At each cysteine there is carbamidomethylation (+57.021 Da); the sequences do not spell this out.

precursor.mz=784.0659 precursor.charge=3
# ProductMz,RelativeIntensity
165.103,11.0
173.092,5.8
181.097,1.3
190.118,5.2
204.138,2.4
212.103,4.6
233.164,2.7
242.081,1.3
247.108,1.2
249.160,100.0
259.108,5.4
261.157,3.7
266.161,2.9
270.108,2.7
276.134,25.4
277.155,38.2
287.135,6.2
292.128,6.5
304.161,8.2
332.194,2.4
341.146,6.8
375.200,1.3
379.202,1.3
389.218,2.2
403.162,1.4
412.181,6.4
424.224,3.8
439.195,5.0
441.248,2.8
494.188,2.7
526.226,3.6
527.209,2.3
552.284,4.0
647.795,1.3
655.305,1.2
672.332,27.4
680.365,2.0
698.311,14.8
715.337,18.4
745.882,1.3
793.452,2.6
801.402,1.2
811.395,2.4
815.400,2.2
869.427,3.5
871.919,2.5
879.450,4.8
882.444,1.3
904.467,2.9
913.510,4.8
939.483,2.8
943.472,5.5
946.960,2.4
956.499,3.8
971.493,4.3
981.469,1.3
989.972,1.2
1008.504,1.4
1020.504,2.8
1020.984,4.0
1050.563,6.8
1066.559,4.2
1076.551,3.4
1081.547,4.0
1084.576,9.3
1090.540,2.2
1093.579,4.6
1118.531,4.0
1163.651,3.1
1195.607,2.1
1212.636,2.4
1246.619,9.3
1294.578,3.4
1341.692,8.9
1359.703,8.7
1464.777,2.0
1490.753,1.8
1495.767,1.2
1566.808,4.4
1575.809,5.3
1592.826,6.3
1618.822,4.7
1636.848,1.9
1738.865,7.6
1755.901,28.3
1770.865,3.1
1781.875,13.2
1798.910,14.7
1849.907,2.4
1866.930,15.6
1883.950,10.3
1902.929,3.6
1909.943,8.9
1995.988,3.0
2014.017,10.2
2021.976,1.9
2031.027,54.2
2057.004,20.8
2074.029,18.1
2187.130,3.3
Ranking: no reliable match

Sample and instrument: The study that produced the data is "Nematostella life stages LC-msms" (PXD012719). The sample was sourced from Nematostella vectensis. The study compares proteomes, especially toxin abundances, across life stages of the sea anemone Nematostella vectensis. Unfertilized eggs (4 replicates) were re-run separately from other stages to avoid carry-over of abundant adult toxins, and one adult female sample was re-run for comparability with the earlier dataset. Proteolysis: trypsin. Data were collected on Q Exactive. Peaks come from MaxQuant's processed lists, in which most multiply charged fragments are given as 1+.